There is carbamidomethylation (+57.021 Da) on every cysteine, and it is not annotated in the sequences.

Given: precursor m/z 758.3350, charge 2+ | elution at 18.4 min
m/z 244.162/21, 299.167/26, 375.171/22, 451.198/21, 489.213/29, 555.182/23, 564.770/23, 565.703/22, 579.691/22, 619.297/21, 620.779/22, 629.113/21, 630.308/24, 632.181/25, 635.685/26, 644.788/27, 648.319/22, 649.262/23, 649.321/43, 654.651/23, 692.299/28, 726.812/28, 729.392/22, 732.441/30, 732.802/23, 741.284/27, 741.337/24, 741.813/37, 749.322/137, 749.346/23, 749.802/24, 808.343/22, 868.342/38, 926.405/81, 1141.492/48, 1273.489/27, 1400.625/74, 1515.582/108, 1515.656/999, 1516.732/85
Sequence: DKMNTYDTGDEVK
Match confidence: 90%
Modifications: none
Molecular formula: C62H98N16O26S
Matched intensity: 63%
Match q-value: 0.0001
Stretches of unproven order: K2-M3, Y6-D7, T8-K13
Fragment ions:
375.171 b3+
489.213 b4+
630.308 y6-H2O+
648.319 y6+
692.299 y12-NH3++
749.322 p-H2O++
868.342 b7+
926.405 y8+
1141.492 y10+
1400.625 y12+
1515.656 p+

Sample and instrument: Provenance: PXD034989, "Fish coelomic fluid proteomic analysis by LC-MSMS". Enzyme: trypsin. The instrument in this experiment was timsTOF Pro.